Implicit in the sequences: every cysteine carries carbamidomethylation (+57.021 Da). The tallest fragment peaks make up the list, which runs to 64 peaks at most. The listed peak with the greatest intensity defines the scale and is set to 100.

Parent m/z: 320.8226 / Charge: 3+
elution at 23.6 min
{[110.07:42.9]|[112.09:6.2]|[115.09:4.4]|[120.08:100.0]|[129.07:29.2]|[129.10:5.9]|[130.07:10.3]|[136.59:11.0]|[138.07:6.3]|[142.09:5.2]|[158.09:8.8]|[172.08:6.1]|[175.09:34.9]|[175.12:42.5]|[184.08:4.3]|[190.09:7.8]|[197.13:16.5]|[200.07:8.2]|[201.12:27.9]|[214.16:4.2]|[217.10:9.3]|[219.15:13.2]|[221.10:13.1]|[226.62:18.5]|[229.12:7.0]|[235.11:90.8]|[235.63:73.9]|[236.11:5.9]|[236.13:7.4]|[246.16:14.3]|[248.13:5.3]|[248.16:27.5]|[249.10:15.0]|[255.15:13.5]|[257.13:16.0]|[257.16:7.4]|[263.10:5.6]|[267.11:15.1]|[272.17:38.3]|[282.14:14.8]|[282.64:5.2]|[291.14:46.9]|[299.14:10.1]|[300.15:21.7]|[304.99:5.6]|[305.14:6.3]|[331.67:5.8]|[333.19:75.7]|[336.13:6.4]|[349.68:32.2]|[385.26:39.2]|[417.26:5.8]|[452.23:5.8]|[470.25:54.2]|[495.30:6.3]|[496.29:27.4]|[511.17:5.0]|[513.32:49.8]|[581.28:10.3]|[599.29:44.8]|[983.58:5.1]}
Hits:
1. DFVEHSAR (confidence 99%)
Molecular formula: C41H61N13O14
Monoisotopic mass: 959.4461 Da
Precursor error: -0.1 ppm
Explained intensity: 60%
Bond coverage: 6 of 7
Protein's organism: Homo sapiens
Neutral mass: 959.446 Da
Stretches of unproven order: D1-F2
Peaks accounted for: imm H 110.07 | imm R-NH3 112.09 | imm F 120.08 | y1-NH3 158.09 | y1 175.12 | int. VE-CO 201.12 | y4-H2O²⁺ 226.62 | int. VE 229.12 | a2 235.11 | y4²⁺ 235.63 | y2 246.16 | int. EH-H2O 249.10 | b2 263.10 | int. EH 267.11 | y5-H2O²⁺ 291.14 | y5²⁺ 300.15 | y3 333.19 | y6²⁺ 349.68 | y4-H2O 452.23 | y4 470.25 | y5-H2O 581.28 | y5 599.29

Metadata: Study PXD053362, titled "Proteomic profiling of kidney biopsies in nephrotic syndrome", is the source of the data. Organism: Homo sapiens. Kidney biopsies from children and adults with idiopathic nephrotic syndrome, classified as minimal change disease or focal segmental glomerulosclerosis across three age groups, were laser-microdissected into glomeruli and tubulointerstitium and analysed by label-free proteomics. The aim was to find proteomic patterns related to histological pattern and age. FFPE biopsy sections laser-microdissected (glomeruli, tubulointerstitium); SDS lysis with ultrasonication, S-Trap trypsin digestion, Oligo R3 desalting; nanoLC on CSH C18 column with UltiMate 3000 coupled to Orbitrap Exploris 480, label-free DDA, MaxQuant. The sample: material: laser-microdissected kidney biopsy tissue (FFPE); clinical group: idiopathic nephrotic syndrome. The proteins underwent trypsin digestion. Mass spectrometer: Orbitrap Exploris 480. Fragmentation method: HCD.